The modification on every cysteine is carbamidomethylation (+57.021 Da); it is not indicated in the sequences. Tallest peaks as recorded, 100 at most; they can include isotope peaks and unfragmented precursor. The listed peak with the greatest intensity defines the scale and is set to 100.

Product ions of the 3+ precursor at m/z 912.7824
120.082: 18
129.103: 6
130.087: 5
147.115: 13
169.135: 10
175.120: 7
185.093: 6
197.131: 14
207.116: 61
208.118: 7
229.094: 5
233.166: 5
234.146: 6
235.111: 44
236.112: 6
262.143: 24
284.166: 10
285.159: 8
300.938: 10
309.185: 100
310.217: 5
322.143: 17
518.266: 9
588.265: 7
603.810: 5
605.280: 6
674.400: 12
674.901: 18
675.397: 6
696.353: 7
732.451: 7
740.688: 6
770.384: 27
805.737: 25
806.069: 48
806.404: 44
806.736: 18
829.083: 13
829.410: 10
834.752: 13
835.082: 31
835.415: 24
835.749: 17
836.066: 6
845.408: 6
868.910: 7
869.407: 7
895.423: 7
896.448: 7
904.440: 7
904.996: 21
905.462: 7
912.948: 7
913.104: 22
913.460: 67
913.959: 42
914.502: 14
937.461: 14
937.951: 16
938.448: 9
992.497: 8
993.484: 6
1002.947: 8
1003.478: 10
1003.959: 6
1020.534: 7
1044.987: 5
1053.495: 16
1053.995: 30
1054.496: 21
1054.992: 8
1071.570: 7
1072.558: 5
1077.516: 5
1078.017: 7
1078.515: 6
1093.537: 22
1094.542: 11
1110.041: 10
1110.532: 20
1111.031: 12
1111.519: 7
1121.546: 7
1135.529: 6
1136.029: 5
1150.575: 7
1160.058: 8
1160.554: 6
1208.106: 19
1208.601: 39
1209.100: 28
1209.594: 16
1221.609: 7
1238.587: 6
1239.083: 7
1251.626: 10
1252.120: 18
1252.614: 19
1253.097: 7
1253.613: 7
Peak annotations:
147.115  y1
262.143  y2
588.265  y5
845.408  y7
992.497  y8
1093.537  y9
603.810  y10^2+
868.910  y15^2+
1002.947  y17^2+
1053.495  y18^2+
1110.041  y19^2+
1208.106  y21^2+
805.737  y21^3+
1251.626  y22^2+
235.111  b2
322.143  b3
518.266  b5
129.103  y1-18
130.087  y1-17
1044.987  y18-17^2+
1150.575  y20-18^2+
937.461  b17-18^2+
937.951  b17-17^2+
207.116  a2
284.166  SPV internal
310.217  PVI internal
120.082  imm. F
208.118  a2 iso1
236.112  b2 iso1
806.069  y21^3+ iso1
806.404  y21^3+ iso2
806.736  y21^3+ iso3
869.407  y15^2+ iso1
938.448  b17-17^2+ iso1
1053.995  y18^2+ iso1
1054.496  y18^2+ iso2
1054.992  y18^2+ iso3
1094.542  y9 iso1
1208.601  y21^2+ iso1
1209.100  y21^2+ iso2
1209.594  y21^2+ iso3
1252.120  y22^2+ iso1
1252.614  y22^2+ iso2
Leading candidate: SFSPVITMHTEGNEITFTRPNDDK (99%)
Precursor mass error: +14.3 ppm
Bond coverage: 13 of 23
Protein: Large ribosomal subunit protein uL6 (rplF, A0AAW9K4H2)
Precursor neutral mass: 2735.325 Da
Order not fixed by the main ion series: S1-F2, P4-V5, M8-H9, T10-E14, T18-R19, P20-D22

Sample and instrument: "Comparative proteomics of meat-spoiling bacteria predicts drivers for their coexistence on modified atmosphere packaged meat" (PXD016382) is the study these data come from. The protease used was trypsin. Precursors were fragmented using HCD; instrument: Q Exactive HF-X.